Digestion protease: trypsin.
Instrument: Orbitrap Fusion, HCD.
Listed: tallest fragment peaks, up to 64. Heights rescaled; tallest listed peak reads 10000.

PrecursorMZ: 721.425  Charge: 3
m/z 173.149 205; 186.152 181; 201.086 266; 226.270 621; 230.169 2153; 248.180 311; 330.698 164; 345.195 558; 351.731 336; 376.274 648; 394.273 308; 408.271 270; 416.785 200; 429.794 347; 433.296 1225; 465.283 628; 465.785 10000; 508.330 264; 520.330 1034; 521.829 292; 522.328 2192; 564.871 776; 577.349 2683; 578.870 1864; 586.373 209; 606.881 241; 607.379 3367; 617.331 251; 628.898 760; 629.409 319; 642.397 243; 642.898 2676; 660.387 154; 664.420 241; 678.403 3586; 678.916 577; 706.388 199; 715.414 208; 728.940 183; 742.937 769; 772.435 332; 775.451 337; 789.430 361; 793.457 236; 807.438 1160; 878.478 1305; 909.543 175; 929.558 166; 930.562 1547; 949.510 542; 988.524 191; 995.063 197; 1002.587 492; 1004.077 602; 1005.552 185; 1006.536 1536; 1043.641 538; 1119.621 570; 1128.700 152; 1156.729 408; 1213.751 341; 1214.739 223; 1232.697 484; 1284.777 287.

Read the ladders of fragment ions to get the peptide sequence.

The precursor ion at m/z 721.425 carries charge 3+, so its neutral mass is 2161.253 Da.

y series, C-terminal end first, starting from the mass of water plus a proton (19.018):
y1 376.274: +357.256 = K(+229.16)
y2 433.296: +57.022 = G
y3 520.330: +87.034 = S
y4 577.349: +57.019 = G
y5 678.403: +101.054 = T
y6 807.438: +129.035 = E
y7 878.478: +71.040 = A
y8 949.510: +71.032 = A
y9 1006.536: +57.026 = G
y10 1119.621: +113.085 = L/I
y11 1232.697: +113.076 = L/I
Subtract the last y ion from the whole peptide (MH+): 929.56 = unidentified residues

b-ion ladder, read starting at the N-terminus, from a single proton (1.007):
b1 345.195: +344.188 = D with the terminal +229.16
b? 930.562: +585.367 = unidentified residues
b? 1043.641: +113.079 = L/I
b? 1156.729: +113.088 = L/I
b? 1213.751: +57.022 = G
b? 1284.777: +71.026 = A

Together the steps give [TMT6plex]-D(585.367 Da)LLGAAETGSGK[TMT6plex], with each open stretch written as its mass. Each L may be isoleucine.

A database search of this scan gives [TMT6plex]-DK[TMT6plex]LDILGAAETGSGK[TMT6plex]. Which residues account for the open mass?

- K[TMT6plex]LD: calculated 585.369, observed 585.367
Calculated mass 2161.256 Da; observed 2161.253 Da.

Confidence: very strong, 99%
Annotated peaks:
- b4 2+, 465.79
- y5, 678.40
- b7 2+, 607.38
- y4, 577.35
- b8 2+, 642.90
- b5 2+, 522.33
- intact tag, 230.17
- b6 2+, 578.87
- b4, 930.56
- y9, 1006.54
- y7, 878.48
- y2, 433.30
- y6, 807.44
- y3, 520.33
- b10 2+, 742.94
- y1, 376.27
- y10, 1119.62
- b1, 345.20
- y8, 949.51
- b5, 1043.64
- y11, 1232.70
- b6, 1156.73
- y6-H2O, 789.43
- b7, 1213.75
- b2 2+, 351.73
- b8, 1284.78
- b3 2+, 408.27
- internal AE, 201.09
- b11 2+, 793.46
- internal K[TMT6plex]LD, 586.37
- prec-H2O 3+, 715.41
- y9-H2O, 988.52
- y14 2+, 909.54
- y5-H2O 2+, 330.70
- y5-H2O, 660.39